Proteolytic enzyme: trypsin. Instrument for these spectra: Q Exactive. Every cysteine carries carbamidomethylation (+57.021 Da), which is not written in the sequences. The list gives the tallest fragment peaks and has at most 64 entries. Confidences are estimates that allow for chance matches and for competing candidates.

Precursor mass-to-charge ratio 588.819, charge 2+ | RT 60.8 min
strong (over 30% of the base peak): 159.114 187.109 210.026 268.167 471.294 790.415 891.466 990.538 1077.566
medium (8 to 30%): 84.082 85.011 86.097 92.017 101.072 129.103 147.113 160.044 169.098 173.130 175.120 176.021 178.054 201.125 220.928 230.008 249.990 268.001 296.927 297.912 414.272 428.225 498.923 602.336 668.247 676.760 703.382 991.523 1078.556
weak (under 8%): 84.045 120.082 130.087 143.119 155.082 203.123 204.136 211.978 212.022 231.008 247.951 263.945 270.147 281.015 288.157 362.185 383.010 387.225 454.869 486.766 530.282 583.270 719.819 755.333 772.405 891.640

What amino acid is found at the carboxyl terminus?
K = lysine.

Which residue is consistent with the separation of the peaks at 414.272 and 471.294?
The spacing comes out at 57.022. That corresponds to glycine (G), residue mass 57.021.

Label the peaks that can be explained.
y1 at 147.113, y4 at 414.272, y5 at 471.294, y6 at 602.336, y7 at 703.382, y8 at 790.415, y9 at 891.466, y10 at 990.538, y11 at 1077.566, b2 at 187.109, b4 at 387.225, y1-18 at 129.103, y1-17 at 130.087, y8-18 at 772.405, y10-18^2 at 486.766, y11-18^2 at 530.282, b2-18 at 169.098, b3-18 at 268.167, a2 at 159.114, int. GP at 155.082, int. VT-28 at 173.130, int. VT at 201.125, int. SVT-18 at 270.147, int. SVT at 288.157, immonium K-17 at 84.082, immonium L/I at 86.097

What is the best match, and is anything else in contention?
VSVTSTMGPGLK
Estimated probability: 0.99
Not ruled out: none

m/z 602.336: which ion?
The signal at m/z 602.336 corresponds to y6, namely the last 6 residues (MGPGLK), charge 1+.

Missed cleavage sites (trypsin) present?
Missed sites: 0.

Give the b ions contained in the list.
b2 and b4.